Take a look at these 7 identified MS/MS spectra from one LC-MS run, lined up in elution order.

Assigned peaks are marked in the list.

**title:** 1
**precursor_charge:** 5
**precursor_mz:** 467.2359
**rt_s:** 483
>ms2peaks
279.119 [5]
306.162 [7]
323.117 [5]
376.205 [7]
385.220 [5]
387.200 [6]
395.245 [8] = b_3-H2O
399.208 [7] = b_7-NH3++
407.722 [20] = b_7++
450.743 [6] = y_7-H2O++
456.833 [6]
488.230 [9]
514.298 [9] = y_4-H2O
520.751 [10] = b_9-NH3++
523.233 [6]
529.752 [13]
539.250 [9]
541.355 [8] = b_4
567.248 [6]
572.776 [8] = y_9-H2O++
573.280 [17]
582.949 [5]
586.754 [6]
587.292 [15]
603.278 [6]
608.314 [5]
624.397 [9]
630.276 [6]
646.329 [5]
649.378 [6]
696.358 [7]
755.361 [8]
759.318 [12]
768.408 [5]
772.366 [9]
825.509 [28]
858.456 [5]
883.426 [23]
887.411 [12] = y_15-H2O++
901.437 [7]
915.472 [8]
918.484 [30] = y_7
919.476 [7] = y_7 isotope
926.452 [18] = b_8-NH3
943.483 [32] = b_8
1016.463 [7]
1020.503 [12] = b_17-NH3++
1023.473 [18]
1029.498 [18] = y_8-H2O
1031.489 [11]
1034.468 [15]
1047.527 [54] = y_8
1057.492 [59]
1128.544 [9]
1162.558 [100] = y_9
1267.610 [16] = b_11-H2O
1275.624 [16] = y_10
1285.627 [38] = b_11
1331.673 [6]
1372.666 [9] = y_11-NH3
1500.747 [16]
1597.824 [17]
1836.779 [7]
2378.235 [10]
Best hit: RKQKGSEENLDETREQKEK
ID confidence: fairly confident
Runners-up: none close

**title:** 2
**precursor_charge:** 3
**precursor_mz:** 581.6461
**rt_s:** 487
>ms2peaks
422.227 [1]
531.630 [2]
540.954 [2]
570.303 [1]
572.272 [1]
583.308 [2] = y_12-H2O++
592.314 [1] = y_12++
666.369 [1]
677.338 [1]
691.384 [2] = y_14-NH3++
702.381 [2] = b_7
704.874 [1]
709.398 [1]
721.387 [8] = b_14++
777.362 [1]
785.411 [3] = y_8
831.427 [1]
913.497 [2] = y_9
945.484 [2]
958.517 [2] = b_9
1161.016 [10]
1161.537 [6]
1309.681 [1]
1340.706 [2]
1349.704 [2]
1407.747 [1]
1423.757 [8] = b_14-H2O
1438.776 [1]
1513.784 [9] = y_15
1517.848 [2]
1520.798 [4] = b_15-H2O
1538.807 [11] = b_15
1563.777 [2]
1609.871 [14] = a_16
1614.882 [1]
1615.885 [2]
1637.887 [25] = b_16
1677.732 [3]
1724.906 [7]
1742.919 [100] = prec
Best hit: TKDKSAAQKNKGPSPVS
ID confidence: confident
Runners-up: none close

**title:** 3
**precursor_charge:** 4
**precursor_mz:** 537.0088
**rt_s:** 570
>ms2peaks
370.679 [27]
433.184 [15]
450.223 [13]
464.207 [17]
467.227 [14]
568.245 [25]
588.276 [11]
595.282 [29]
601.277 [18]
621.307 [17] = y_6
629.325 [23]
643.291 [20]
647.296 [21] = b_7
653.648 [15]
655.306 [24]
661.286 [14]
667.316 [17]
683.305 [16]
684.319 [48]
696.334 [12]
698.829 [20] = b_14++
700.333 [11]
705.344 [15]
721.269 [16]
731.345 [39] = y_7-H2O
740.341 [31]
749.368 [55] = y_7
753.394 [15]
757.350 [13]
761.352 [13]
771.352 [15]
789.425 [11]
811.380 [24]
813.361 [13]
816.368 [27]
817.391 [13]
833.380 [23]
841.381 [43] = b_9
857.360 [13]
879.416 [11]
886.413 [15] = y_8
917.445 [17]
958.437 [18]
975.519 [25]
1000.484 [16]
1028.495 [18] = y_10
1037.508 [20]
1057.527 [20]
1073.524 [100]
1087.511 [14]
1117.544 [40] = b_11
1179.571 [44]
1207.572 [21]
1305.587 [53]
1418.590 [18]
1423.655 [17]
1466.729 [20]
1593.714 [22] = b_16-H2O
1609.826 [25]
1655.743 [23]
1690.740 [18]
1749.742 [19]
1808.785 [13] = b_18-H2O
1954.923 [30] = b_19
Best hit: TSGDKSAHGYIAAHQSNTKTA
ID confidence: fairly confident
Runners-up: none close

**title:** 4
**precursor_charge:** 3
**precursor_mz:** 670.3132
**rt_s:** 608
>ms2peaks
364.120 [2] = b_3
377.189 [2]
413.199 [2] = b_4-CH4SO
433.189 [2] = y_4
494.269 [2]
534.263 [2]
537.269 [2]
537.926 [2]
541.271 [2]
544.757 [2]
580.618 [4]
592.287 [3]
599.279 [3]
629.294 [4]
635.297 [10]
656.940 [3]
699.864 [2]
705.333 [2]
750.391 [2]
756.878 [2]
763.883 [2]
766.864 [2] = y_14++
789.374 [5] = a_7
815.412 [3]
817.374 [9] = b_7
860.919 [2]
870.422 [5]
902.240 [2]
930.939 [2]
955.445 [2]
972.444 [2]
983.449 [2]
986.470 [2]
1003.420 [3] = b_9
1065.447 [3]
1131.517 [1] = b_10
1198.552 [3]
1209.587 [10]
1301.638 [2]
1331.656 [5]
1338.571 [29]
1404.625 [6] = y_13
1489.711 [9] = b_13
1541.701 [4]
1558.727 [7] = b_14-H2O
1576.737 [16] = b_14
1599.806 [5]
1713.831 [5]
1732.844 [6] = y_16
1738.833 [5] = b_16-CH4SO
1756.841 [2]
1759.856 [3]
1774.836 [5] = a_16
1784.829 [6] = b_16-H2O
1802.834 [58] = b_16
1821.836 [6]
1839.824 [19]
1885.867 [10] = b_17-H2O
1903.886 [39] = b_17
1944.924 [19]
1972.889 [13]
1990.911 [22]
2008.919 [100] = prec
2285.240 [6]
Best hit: M(+15.99)ESLKPDEGKKETSPETS
ID confidence: confident
Runners-up: none close

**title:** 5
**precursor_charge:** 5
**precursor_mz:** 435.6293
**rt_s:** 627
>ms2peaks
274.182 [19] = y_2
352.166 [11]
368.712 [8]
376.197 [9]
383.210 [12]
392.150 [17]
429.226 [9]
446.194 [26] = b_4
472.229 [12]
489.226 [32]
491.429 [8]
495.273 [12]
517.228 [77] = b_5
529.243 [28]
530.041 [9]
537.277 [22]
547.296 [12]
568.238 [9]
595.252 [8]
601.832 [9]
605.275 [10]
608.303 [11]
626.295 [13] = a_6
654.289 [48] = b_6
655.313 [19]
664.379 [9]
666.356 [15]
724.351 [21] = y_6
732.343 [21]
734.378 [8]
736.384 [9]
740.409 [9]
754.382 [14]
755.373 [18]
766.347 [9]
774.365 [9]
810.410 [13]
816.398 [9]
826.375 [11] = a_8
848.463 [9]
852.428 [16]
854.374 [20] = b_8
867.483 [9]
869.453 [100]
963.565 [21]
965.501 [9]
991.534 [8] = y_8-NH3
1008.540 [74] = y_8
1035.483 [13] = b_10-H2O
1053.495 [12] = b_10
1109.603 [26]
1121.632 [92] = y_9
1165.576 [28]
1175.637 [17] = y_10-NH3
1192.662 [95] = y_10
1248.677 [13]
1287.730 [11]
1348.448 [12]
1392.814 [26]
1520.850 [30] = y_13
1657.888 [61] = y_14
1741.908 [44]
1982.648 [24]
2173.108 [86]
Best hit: RDSSAHEAKAIKRYSAEVR
ID confidence: confident
Runners-up: none close

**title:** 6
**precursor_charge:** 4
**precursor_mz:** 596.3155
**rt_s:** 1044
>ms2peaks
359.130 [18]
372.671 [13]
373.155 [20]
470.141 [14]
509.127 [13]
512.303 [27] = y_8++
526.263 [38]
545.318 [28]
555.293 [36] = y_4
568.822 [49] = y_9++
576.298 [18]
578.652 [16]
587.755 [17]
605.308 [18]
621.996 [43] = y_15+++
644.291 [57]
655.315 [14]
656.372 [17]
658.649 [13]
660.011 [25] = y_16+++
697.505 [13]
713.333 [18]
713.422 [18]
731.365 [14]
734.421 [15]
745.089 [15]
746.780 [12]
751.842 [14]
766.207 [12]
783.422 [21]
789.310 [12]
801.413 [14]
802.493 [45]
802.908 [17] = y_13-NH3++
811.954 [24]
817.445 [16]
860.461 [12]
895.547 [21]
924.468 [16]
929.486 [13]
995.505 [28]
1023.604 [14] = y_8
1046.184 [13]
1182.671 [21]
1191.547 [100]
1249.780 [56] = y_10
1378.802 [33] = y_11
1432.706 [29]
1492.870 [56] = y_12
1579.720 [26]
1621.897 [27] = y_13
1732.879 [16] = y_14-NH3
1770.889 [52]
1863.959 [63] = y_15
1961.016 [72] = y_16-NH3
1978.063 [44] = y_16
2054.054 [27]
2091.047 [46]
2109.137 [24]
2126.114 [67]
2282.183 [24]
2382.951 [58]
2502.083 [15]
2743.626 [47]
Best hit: TGVFNNQENEILKQIVKHDR
ID confidence: fairly confident
Runners-up: none close

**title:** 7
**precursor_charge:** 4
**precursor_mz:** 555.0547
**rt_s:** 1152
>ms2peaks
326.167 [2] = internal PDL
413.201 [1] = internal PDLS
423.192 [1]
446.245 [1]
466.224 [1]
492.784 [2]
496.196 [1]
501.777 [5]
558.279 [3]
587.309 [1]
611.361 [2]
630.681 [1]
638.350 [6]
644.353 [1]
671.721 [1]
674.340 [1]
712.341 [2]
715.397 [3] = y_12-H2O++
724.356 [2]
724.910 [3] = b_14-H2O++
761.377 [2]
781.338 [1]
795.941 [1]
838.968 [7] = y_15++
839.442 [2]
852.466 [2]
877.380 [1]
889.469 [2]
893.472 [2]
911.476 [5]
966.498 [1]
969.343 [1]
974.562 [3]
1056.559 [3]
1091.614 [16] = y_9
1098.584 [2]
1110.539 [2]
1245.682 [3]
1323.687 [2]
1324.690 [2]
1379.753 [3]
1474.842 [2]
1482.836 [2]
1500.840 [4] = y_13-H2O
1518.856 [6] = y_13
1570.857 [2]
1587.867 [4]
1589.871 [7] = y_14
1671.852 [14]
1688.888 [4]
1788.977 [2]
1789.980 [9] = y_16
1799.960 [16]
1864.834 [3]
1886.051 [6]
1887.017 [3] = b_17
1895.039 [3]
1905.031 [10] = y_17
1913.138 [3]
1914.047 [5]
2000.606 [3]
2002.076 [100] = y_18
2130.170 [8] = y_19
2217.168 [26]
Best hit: SKPDLSAALKDIRAQYEKLA
ID confidence: fairly confident
Runners-up: none close

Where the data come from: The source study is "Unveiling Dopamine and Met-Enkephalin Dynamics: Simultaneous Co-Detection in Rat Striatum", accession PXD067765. Derived from Rattus norvegicus. Fast-scan cyclic voltammetry at carbon microelectrodes was used to co-detect dopamine and met-enkephalin release in rat striatal slices under electrical stimulation of varying parameters. Peptides released from slices were captured on C18 microbeads and analysed by mass spectrometry to validate the enkephalin signals. No protease digestion was performed before the peptides were measured. Run on timsTOF Pro 2.